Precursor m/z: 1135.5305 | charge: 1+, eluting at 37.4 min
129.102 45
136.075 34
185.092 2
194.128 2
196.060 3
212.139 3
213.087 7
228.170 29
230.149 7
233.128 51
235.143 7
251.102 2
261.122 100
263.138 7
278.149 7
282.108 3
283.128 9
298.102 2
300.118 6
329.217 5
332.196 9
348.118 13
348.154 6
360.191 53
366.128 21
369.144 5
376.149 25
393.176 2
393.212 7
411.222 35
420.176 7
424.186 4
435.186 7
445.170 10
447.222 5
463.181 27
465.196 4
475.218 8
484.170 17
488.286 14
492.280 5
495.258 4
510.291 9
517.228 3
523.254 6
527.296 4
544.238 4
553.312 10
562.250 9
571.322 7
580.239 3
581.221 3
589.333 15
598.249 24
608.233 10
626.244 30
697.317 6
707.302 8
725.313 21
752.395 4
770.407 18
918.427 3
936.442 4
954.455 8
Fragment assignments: y2 283.128, y3 411.222, y4 510.291, y6 770.407, b2 251.102, b3 366.128, b4 463.181, b5 626.244, b6 725.313, b8 954.455, y3-H2O 393.212, y4-H2O 492.280, y6-H2O 752.395, b4-H2O 445.170, b5-H2O 608.233, b6-H2O 707.302, b8-H2O 936.442, a4 435.186, a5 598.249, a6 697.317, internal SDP-H2O 282.108, internal SDP 300.118, internal VKT 329.217, internal PYV 360.191, internal DPY 376.149, internal DPYV 475.218, internal PYVK 488.286, internal PYVKT 589.333, Y immonium 136.075
Match: YSDPYVKTY - 99%
Modifications: none
Error: -0.1 ppm
Cleavages seen: 7 of 8
Precursor neutral mass: 1134.523 Da

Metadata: Source organism: Homo sapiens. The sample: strain: C8166; material: T cell line cells; treatment: uninfected; extract: HLA class I-bound peptides (W6/32 immunoprecipitation). Measurement was carried out with no protease digestion. Acquired on Orbitrap Fusion Lumos.